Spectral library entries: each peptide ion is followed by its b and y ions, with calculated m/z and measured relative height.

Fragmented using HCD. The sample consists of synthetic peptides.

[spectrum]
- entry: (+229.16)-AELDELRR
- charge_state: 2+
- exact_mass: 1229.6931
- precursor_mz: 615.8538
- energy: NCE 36
mz                    Relative intensity    assignment
-----------------------------------------------------------------
175.1190              100                   y1
301.2073              8                     b1
331.2201              3                     y2
430.2499              13                    b2
444.3041              7                     y3
528.7980              29                    b7^2
543.3340              6                     b3
573.3467              14                    y4
658.3609              53                    b4
787.4035              32                    b5
801.4577              3                     y6
900.4876              14                    b6
1056.5887             35                    b7

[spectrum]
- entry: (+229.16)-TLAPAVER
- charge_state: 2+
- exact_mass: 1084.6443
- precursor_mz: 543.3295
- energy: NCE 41
mz                    Relative intensity    assignment
-----------------------------------------------------------------
175.1190              98                    y1
304.1616              7                     y2
331.2179              36                    b1
403.2299              2                     y3
444.3019              42                    b2
474.2671              2                     y4
515.3391              100                   b3
571.3198              33                    y5
612.3918              9                     b4
642.3569              24                    y6
683.4290              77                    b5
755.4410              28                    y7
782.4974              20                    b6
911.5400              14                    b7

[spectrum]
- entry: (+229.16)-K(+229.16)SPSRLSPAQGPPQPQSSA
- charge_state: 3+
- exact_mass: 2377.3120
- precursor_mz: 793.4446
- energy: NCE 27
mz                    Relative intensity    assignment
-----------------------------------------------------------------
177.0870              2                     y2
264.1190              3                     y3
489.2303              32                    y5
607.8847              4                     b7^2
691.9296              2                     b9^2
755.9589              18                    b10^2
784.4697              15                    b11^2
811.3945              5                     y8
832.9960              5                     b12^2
868.4159              3                     y9
945.5517              100                   b14^2
1058.1074             8                     b16^2
1101.6234             3                     b17^2
1164.5643             2                     y12

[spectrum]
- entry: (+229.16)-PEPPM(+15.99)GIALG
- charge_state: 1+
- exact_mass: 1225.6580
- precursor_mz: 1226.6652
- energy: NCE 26
mz                    Relative intensity    assignment
-----------------------------------------------------------------
456.2656              76                    b2
553.3184              11                    b3
650.3711              2                     b4
674.3542              3                     y7
771.4069              100                   y8
797.4065              11                    b5
854.4280              9                     b6
967.5120              36                    b7
1038.5492             25                    b8
1151.6332             45                    b9

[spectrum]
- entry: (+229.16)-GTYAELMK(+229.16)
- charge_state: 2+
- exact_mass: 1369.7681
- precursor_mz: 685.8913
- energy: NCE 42
mz                    Relative intensity    assignment
-----------------------------------------------------------------
287.1917              39                    b1
376.2757              74                    y1
388.2393              58                    b2
507.3162              47                    y2
551.3027              54                    b3
620.4003              32                    y3
622.3398              51                    b4
749.4429              17                    y4
751.3824              100                   b5
820.4800              16                    y5
864.4664              38                    b6
983.5433              6                     y6
995.5070              10                    b7
1084.5909             3                     y7

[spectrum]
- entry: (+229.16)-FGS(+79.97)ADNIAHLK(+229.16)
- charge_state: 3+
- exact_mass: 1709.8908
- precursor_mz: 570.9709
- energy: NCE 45
mz                    Relative intensity    assignment
-----------------------------------------------------------------
313.7130              26                    y3^2
376.2757              100                   y1
377.2386              11                    b1
434.2601              11                    b2
489.3598              95                    y2
626.4187              31                    y3
697.4558              17                    y4
787.3225              5                     b5
901.3654              10                    b6